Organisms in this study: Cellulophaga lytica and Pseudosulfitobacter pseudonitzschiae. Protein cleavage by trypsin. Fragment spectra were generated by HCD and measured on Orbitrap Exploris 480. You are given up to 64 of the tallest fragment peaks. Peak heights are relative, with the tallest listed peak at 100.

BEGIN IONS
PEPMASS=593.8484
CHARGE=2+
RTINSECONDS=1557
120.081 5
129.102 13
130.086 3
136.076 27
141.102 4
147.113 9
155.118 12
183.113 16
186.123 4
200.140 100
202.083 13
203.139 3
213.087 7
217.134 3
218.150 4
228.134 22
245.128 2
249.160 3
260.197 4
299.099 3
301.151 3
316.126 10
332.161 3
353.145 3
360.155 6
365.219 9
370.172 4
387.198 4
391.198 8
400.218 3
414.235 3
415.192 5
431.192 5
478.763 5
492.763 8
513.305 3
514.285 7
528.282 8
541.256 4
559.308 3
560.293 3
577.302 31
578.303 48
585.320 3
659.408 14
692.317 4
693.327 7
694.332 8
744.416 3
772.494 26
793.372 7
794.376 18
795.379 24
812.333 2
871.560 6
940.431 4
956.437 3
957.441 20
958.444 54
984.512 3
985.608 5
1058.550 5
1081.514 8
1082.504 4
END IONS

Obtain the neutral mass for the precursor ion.
Computed: 1185.682 Da. Method: (m/z − 1.00728) × 2.

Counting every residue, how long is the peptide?
Residues: 11.

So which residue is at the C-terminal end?
Lysine, K.

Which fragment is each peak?
147.113 y1 +K, 260.197 y2 +I, 659.408 y6, 772.494 y7 +I, 871.560 y8 +V, 985.608 y9 +N, 202.083 b2 +SN, 316.126 b3 +N, 415.192 b4 +V, 528.282 b5 +I, 129.102 y1-18, 130.086 y1-17, 299.099 b3-17, 387.198 a4

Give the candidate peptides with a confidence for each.
#1 SNNVISNVVIK (prob. 90%)
Likely interfering peptide: NLYTDPDFAK, charge 2, m/z 592.29; its peaks: 218.150 y2, 228.134 b2, 365.219 y3, 391.198 b3, 577.302 y5, 793.372 y7, 956.437 y8